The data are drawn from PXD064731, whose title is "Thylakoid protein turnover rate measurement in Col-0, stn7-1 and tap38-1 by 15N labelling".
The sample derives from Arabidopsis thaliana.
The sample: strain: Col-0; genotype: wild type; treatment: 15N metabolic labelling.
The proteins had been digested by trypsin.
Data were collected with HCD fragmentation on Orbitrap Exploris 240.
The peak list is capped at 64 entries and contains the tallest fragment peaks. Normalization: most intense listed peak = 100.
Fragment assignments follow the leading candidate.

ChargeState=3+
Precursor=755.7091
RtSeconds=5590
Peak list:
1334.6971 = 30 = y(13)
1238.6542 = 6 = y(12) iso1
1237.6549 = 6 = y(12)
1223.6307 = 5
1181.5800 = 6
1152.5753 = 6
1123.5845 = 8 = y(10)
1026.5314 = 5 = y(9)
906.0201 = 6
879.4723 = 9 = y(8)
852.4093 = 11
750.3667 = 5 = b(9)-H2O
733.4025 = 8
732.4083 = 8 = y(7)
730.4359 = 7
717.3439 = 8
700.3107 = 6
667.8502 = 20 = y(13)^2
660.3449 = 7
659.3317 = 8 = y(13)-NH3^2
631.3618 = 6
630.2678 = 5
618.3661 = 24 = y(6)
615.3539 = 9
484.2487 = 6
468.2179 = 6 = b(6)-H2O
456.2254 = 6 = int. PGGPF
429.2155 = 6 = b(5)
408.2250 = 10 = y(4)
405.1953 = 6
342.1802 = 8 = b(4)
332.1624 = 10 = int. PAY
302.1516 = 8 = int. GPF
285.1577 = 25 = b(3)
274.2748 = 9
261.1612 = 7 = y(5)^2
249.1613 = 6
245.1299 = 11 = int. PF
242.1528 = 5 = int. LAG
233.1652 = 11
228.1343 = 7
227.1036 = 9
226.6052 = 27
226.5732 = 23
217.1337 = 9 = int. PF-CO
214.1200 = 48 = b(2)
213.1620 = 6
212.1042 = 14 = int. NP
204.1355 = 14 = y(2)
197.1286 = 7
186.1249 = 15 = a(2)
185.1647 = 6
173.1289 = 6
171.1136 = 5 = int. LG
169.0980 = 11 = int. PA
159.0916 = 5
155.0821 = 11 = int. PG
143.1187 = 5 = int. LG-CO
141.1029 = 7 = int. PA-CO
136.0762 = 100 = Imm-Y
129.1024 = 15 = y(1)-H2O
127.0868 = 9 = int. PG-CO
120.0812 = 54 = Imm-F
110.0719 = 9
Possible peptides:
#1 [Carbamyl]-GLAGSGNPAYPGGPFFNPLGFGK | 90%
Calculated monoisotopic mass: 2264.1015 Da | Precursor error: +1.8 ppm | Backbone bonds with an ion: 14 of 22 | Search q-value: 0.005 | From protein: Photosystem I chlorophyll a/b-binding protein 3-1, chloroplastic (LHCA3, Q9SY97) | Protein's organism: Arabidopsis thaliana | Neutral mass: 2264.105 Da | Order taken from the database: G1-L2, G6-Y10, G20-F21, G22-K23